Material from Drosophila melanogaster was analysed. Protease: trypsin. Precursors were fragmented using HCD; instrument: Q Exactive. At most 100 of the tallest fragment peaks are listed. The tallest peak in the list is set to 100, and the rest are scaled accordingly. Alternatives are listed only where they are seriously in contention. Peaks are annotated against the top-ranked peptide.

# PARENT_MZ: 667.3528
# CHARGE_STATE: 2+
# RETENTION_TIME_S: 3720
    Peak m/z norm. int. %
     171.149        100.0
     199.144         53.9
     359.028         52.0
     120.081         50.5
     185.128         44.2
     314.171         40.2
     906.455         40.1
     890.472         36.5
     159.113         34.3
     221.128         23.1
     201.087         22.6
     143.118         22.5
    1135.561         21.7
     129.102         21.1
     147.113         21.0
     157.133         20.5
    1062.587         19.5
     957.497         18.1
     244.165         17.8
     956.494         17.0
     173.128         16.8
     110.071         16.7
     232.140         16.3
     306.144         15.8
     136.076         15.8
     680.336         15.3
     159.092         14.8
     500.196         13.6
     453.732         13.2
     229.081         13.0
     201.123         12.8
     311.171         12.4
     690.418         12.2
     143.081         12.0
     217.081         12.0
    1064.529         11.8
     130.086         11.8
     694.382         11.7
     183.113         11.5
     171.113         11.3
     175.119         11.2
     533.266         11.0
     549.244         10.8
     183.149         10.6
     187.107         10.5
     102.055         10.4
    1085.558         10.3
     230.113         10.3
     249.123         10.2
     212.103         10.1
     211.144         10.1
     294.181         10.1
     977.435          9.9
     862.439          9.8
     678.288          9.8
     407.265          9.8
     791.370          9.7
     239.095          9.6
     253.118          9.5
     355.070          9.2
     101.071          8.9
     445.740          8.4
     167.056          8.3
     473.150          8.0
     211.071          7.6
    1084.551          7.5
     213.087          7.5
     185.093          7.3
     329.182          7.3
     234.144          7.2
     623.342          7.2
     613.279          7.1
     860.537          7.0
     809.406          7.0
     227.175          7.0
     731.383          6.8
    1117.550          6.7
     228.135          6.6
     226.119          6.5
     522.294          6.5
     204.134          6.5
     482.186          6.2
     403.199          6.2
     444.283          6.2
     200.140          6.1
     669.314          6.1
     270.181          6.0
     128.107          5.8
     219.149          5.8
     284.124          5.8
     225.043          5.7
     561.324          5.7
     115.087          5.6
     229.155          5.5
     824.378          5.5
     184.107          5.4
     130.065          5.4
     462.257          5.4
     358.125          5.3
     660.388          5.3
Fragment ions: 147.113 y1+ | 294.181 y2+ | 407.265 y3+ | 522.294 y4+ | 623.342 y5+ | 694.382 y6+ | 809.406 y7+ | 906.455 y8+ | 453.732 y8++ | 1064.529 y10+ | 1135.561 y11+ | 199.144 b2+ | 270.181 b3+ | 129.102 y1-H2O+ | 130.086 y1-NH3+ | 1117.550 y11-H2O+ | 171.149 a2+ | 212.103 int(AGT-H2O) | 228.135 int(VAG) | 230.113 int(AGT) | 284.124 int(PDA) | 329.182 int(VAGT) | 500.196 int(PDATD) | 613.279 int(PDATDL) | 120.081 immonium F
Ranking:
1. VVAGTPDATDLFK, probability 99%
Modifications: none; Molecular formula: C60H96N14O20; Calculated monoisotopic mass: 1332.6925 Da; Matched intensity: 33%; Protein match: Retrovirus-related Env polyprotein from transposon gypsy (env, P10403); Protein positions: 133-145; Protein's organism: Drosophila melanogaster